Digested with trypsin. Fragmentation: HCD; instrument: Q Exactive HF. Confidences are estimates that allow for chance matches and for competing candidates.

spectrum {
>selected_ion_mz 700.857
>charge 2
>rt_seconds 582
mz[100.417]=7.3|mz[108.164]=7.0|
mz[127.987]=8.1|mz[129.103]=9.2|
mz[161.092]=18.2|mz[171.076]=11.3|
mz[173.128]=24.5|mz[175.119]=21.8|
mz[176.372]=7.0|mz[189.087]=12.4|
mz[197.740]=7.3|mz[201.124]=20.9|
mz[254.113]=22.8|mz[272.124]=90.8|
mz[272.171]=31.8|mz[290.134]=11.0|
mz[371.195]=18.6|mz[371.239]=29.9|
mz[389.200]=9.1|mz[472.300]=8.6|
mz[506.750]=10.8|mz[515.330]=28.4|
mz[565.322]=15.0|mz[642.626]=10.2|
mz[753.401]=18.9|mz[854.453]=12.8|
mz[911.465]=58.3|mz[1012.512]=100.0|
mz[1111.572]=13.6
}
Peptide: STTVTGTSTGHPVR
Match confidence: firm
Modified residues: none
Elemental formula: C57H97N19O22
Calculated monoisotopic mass: 1399.7056 Da
Bond coverage: 9 of 13
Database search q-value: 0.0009
Peak annotations:
* 161.092 = a2
* 171.076 = b2-H2O
* 173.128 = internal-TV-CO
* 175.119 = y1
* 189.087 = b2
* 201.124 = internal-TV
* 272.124 = b3-H2O
* 290.134 = b3
* 371.195 = b4-H2O
* 371.239 = y3
* 389.200 = b4
* 565.322 = y5
* 753.401 = y7
* 854.453 = y8
* 911.465 = y9
* 1012.512 = y10
* 1111.572 = y11